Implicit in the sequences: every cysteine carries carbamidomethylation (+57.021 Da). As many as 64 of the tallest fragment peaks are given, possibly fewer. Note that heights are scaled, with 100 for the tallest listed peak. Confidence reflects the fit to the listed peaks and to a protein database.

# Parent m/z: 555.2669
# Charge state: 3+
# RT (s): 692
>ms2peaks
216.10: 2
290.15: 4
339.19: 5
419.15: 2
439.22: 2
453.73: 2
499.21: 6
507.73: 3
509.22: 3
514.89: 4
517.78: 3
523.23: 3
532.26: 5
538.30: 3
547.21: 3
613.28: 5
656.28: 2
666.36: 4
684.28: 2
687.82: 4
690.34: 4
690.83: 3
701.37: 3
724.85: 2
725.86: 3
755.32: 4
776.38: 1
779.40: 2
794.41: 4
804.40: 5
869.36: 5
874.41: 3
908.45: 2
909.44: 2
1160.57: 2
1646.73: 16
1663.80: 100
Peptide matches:
- SQAPMDKPHAPVDDR - fairly high
Error: +0.3 ppm; Cleavages seen: 6 of 14; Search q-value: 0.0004; Protein's organism: Chlamydomonas reinhardtii; Order not shown by the fragments: S1-Q2, A3-D6, P8-A10, V12-D13, D14-R15
Peak labels:
  1663.80 precursor
  532.26 b10(2+)
  687.82 b13(2+)
  517.78 y9(2+)
  724.85 y13(2+)
  453.73 y8(2+)
  216.10 b2
  1160.57 b11
Probable second peptide in the scan: IHSDCAANQQVTYR, charge 3, m/z 554.93; its peaks: y4 538.30, y5 666.36, b6 684.28, b7 755.32, y6 794.41, b8 869.36

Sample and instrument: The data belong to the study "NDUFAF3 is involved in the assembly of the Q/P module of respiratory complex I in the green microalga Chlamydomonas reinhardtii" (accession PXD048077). Sample: Chlamydomonas reinhardtii. Experimental condition: material: purified mitochondria; extract: immunoprecipitation eluate. The digestion used trypsin. Acquisition was done on Q Exactive.